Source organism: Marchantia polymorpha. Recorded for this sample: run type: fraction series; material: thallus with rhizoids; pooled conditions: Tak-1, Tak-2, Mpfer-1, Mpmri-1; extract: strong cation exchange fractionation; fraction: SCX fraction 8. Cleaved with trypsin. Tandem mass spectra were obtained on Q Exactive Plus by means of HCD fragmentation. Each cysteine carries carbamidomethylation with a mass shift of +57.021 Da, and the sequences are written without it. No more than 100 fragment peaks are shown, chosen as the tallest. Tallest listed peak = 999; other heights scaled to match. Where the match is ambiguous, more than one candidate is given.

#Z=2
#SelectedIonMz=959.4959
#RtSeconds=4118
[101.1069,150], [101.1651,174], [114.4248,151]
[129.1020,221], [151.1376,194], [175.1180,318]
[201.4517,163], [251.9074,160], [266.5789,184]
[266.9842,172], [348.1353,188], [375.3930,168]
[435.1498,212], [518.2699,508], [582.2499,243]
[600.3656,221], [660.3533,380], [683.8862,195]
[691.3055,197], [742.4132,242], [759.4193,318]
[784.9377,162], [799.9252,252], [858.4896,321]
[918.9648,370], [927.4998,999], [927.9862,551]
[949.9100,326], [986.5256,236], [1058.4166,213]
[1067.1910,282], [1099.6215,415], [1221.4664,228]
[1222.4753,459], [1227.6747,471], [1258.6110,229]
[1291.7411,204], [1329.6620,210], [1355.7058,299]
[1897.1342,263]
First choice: FGDDKQGALQVVAAPM(+15.99)VR
Chance of being right: 0.99
Other possibilities: none found
PTMs: oxidation on M16
Chemical formula: C83H136N24O26S
Calculated monoisotopic mass: 1916.9778 Da
Precursor mass error: -0.3 ppm
Protein match: PsbP C-terminal domain-containing protein (AXG93_3310s1230, A0A176W0Y3)
Residues the ladder does not order: F1-D3, K5-Q6, G7-A8, P15-V17
Ion assignments:
175.1180	y1
518.2699	y4
660.3533	y6
759.4193	y7
858.4896	y8
986.5256	y9
1099.6215	y10
1227.6747	y12
742.4132	y14^2
799.9252	y15^2
435.1498	b4
691.3055	b6
1258.6110	b12
1329.6620	b13
1291.7411	y13-64
101.1069	Imm-K